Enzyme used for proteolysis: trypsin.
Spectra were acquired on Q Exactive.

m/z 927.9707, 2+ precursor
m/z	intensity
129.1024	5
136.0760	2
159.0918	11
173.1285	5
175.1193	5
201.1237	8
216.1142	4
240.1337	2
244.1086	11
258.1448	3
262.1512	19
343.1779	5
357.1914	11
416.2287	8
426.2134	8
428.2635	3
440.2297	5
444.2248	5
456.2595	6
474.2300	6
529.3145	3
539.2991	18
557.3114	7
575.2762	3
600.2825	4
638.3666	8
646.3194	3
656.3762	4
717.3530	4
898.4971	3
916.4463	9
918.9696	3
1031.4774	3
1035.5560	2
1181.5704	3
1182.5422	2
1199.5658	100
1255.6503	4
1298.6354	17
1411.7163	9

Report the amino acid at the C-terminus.
Arginine, written R.

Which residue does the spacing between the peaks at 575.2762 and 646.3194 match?
Here the gap is 71.0432, a match for alanine (A) with its residue mass of 71.0371.

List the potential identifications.
TVGWLVPADAQAATPDSR (99%)

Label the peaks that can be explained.
159.0918: immonium W | 173.1285: a2 | 175.1193: y1 | 201.1237: b2 | 216.1142: int GW-CO | 240.1337: b3-H2O | 244.1086: int GW | 258.1448: b3 | 262.1512: y2 | 343.1779: int VGW | 357.1914: int GWL | 416.2287: a4 | 426.2134: b4-H2O | 444.2248: b4 | 456.2595: int VGWL | 474.2300: y4 | 529.3145: a5 | 539.2991: b5-H2O | 557.3114: b5 | 575.2762: y5 | 600.2825: y12 2+ | 638.3666: b6-H2O | 646.3194: y6 | 656.3762: b6 | 717.3530: y7 | 916.4463: y9 | 918.9696: precursor-H2O 2+ | 1031.4774: y10 | 1182.5422: y12-NH3 | 1199.5658: y12 | 1298.6354: y13 | 1411.7163: y14

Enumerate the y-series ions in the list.
y1, y2, y4, y5, y6, y7, y9, y10, y12, y13 and y14.

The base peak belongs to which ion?
Identity of m/z 1199.5658: y12 - the last 12 residues (PADAQAATPDSR), charge 1+.

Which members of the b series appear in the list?
b2, b3, b4, b5 and b6.

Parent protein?
Peptidase, M16 (Pitrilysin) family (MXAN_0791, Q1DE69), residues 462 to 479.